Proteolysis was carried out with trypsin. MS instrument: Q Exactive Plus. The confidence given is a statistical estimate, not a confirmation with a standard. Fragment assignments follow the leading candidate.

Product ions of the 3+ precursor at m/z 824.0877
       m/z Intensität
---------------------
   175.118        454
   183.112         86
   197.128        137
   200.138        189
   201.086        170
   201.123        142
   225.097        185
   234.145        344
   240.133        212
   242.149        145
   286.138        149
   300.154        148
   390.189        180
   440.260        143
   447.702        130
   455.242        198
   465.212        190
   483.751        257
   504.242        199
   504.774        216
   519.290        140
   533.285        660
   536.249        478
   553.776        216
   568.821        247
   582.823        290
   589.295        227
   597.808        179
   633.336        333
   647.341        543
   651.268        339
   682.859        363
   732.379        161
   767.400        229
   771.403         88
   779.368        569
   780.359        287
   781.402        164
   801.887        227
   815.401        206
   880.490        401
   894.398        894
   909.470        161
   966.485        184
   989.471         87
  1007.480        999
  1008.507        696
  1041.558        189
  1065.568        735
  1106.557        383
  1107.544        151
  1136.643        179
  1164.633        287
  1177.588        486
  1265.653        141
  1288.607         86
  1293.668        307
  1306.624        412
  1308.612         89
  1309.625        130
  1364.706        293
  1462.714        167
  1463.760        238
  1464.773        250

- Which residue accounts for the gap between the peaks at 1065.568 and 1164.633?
  Observed 99.065, residue mass 99.068, matched to valine (V).

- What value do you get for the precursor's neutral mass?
  2469.241 Da, calculated as (m/z − 1.00728) × 3.

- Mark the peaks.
  234.145 [y2]; 465.212 [y4]; 536.249 [y5]; 651.268 [y6]; 779.368 [y7]; 390.189 [y7(2+)]; 894.398 [y8]; 447.702 [y8(2+)]; 1007.480 [y9]; 504.242 [y9(2+)]; 1106.557 [y10]; 553.776 [y10(2+)]; 1177.588 [y11]; 589.295 [y11(2+)]; 1306.624 [y12]; 1462.714 [y14]; 197.128 [b2]; 440.260 [b4]; 767.400 [b7]; 880.490 [b8]; 504.774 [b9(2+)]; 1065.568 [b10]; 533.285 [b10(2+)]; 1164.633 [b11]; 582.823 [b11(2+)]; 1293.668 [b12]; 647.341 [b12(2+)]; 1364.706 [b13]; 682.859 [b13(2+)]; 1463.760 [b14]; 989.471 [y9-H2O]; 1288.607 [y12-H2O]; 1136.643 [a11]; 201.086 [int. EA]; 242.149 [int. LQ]; 286.138 [int. GVE]; 300.154 [int. VEA]; 1464.773 [b14+i]

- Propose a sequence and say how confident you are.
  VPSRPETLQGVEAVIDKDAC[Carbamidomethyl]ASK (90%)

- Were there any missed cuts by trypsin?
  missed=1; after K17.

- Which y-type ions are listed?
  y2, y4, y5, y6, y7, y8, y9, y10, y11, y12 and y14.